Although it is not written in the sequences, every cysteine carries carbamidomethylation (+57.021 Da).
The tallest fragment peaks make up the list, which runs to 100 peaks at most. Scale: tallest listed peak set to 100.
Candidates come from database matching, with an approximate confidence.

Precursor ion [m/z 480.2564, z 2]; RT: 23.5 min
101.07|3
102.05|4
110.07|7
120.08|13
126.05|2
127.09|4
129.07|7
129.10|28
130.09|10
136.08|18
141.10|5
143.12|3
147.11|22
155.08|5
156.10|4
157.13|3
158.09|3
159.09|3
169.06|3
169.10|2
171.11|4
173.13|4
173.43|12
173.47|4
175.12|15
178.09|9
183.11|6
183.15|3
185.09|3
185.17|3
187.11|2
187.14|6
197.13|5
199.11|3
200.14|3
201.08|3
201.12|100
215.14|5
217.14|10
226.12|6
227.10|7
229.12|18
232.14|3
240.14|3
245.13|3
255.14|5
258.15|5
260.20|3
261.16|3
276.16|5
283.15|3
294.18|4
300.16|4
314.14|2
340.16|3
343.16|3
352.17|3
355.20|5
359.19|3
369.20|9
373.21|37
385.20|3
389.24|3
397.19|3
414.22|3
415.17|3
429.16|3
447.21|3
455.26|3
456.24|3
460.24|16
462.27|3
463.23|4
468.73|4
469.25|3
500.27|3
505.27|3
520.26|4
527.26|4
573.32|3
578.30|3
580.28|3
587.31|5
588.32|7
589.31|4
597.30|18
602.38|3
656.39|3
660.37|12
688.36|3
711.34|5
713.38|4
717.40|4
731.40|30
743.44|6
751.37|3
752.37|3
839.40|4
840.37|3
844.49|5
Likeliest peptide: DIASISPEK (confidence 99%)
Modified residues: none
Elemental formula: C41H70N10O16
Calculated monoisotopic mass: 958.4971 Da
Intensity explained: 49%
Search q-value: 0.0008
Protein: Putative alkyl hydroperoxide reductase F subunit (trxB, D5RDF1)
Annotated peaks: [(102.05, "imm. E"), (129.10, "y1-H2O"), (130.09, "y1-NH3"), (147.11, "y1"), (185.09, "int(SP)"), (199.11, "int(PE-CO)"), (201.12, "a2"), (227.10, "int(PE)"), (229.12, "b2"), (258.15, "y2-H2O"), (276.16, "y2"), (300.16, "b3"), (314.14, "int(SPE)"), (355.20, "y3-H2O"), (373.21, "y3"), (414.22, "y8-NH3 2+"), (460.24, "y4"), (500.27, "b5"), (573.32, "y5"), (587.31, "b6"), (660.37, "y6"), (713.38, "y7-H2O"), (731.40, "y7"), (844.49, "y8")]

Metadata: The analysed material came from Fusobacterium nucleatum subsp. nucleatum ATCC 23726. Recorded for this sample: strain: ATCC 23726. The protease used was trypsin. Spectra were recorded on Orbitrap Fusion using HCD fragmentation.